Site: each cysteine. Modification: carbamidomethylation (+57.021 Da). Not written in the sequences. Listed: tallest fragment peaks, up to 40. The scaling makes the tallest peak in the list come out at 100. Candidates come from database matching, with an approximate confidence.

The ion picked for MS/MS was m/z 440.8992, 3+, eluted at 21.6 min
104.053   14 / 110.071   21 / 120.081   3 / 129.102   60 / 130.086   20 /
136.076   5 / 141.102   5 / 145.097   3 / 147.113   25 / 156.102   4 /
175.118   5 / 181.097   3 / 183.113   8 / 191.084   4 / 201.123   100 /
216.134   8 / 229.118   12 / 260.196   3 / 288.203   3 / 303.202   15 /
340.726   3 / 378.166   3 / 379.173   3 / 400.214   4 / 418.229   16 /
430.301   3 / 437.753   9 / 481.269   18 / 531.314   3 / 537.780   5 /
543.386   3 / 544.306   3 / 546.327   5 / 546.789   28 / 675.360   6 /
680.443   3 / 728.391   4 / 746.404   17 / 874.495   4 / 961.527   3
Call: DLMSKAEKN[Deamidated]GVK (confidence 99%)
Modifications: deamidation on N9 | Molecular formula: C55H97N15O20S | Precursor mass error: +0.2 ppm | From protein: Phosphoglycerate kinase 1 (PGK1, P00558) | Neutral mass: 1319.676 Da | Order taken from the database: D1-L2, G10-V11
Peak annotations: 147.113 y(1), 303.202 y(3), 418.229 y(4), 546.327 y(5), 675.360 y(6), 746.404 y(7), 874.495 y(8), 437.753 y(8)++, 961.527 y(9), 481.269 y(9)++, 546.789 y(10)++, 229.118 b(2), 129.102 y(1)-H2O, 130.086 y(1)-NH3, 728.391 y(7)-H2O, 537.780 y(10)-H2O++, 201.123 a(2), 216.134 int(SK), 104.053 imm(M)

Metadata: Source species: Homo sapiens. Digestion enzyme: trypsin. Peptides were fragmented with HCD and the spectra were recorded on Orbitrap Exploris 240.